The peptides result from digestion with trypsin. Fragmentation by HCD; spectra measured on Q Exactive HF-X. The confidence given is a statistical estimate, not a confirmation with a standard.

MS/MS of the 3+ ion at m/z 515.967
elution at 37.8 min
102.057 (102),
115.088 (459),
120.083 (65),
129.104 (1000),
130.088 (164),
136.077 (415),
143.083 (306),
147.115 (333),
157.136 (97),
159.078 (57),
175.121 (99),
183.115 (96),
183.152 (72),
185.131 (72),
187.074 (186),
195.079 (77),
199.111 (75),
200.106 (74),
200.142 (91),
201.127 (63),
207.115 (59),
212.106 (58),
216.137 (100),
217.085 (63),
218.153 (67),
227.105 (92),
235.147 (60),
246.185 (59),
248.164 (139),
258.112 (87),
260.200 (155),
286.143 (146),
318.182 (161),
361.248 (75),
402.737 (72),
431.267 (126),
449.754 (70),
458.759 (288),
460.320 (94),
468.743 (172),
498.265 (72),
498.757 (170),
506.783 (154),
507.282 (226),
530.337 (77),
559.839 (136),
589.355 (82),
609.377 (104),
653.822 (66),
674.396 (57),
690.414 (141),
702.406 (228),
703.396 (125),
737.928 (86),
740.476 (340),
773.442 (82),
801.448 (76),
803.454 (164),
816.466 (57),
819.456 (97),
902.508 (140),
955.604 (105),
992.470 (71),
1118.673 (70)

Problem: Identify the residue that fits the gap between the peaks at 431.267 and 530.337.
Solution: A gap of 99.070 fits valine (V), residue mass 99.068.

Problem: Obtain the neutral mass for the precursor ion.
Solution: Applying (m/z − 1.00728) × 3 yields 1544.879 Da.

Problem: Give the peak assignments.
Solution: 129.104 y1-H2O, 115.088 a2, 136.077 immonium Y, 740.476 y7, 147.115 y1, 143.083 b2, 702.406 y13^2+, 130.088 y1-NH3, 318.182 y3, 286.143 internal GEV, 559.839 y10^2+, 431.267 y4, 955.604 y9, 609.377 y11^2+, 102.057 immonium E, 216.137 y4^2+, 258.112 internal AGE, 737.928 y14^2+, 773.442 precursor^2+, 530.337 y5, 200.106 b3, 1118.673 y10

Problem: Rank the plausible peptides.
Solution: {"AAGEVYSKPIVIGNK": "99%"}

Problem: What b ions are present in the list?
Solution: b2 and b3.